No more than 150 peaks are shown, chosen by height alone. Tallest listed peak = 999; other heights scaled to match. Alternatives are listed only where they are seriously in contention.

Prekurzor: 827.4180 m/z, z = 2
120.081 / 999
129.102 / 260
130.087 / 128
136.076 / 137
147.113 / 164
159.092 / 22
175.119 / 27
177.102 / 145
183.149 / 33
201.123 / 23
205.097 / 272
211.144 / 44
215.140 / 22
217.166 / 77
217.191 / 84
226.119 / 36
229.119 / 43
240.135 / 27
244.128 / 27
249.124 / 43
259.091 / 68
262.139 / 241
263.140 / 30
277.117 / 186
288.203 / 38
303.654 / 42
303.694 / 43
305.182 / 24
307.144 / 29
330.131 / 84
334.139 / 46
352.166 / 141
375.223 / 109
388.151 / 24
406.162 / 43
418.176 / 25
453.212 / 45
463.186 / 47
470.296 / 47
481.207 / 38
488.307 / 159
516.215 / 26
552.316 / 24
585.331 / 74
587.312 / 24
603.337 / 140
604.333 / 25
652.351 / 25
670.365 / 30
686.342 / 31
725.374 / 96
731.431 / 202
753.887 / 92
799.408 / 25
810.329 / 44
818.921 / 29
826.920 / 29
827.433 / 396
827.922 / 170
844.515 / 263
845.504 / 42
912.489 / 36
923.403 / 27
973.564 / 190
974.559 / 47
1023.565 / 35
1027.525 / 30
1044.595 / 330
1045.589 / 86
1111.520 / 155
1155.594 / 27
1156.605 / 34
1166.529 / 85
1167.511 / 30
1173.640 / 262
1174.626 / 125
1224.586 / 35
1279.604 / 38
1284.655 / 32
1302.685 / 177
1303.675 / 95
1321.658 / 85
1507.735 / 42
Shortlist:
* FGFEEAEIKDLLDK (90%)
Mods: none
Chemical formula: C76H116N16O25
Calculated monoisotopic mass: 1652.8298 Da
Precursor mass error: -5.0 ppm
Explained intensity: 72%
Backbone bonds with an ion: 13 of 13
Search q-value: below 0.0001
Identified fragments: 120.081 [F immonium]; 129.102 [y1-H2O]; 130.087 [y1-NH3]; 147.113 [y1]; 177.102 [a2]; 201.123 [int DL-CO]; 205.097 [b2]; 229.119 [int DL]; 244.128 [y2-H2O]; 249.124 [int FE-CO]; 259.091 [int EE]; 262.139 [y2]; 263.140 [y2 iso1]; 277.117 [int FE]; 330.131 [int EEA]; 334.139 [int GFE]; 352.166 [b3]; 375.223 [y3]; 388.151 [int FEE-H2O]; 406.162 [int FEE]; 453.212 [a4]; 470.296 [y4-H2O]; 481.207 [b4]; 488.307 [y4]; 585.331 [y5-H2O]; 587.312 [y10(2+)]; 603.337 [y5]; 725.374 [y12(2+)]; 731.431 [y6]; 753.887 [y13(2+)]; 810.329 [b7]; 818.921 [p-NH3(2+)]; 844.515 [y7]; 923.403 [b8]; 973.564 [y8]; 974.559 [y8 iso1]; 1044.595 [y9]; 1045.589 [y9 iso1]; 1156.605 [y10-NH3]; 1166.529 [b10]; 1173.640 [y10]; 1279.604 [b11]; 1284.655 [y11-H2O]; 1302.685 [y11]; 1507.735 [b13]

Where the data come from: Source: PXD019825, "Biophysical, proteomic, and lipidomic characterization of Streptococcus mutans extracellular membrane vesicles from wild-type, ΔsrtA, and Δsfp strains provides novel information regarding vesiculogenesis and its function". The sample was taken from Streptococcus mutans serotype C. The sample: material: cytoplasmic membrane; medium: Terleckyj defined medium; genotype: wild type. Peptides were generated by digestion with trypsin. The peptides were measured on Q Exactive HF.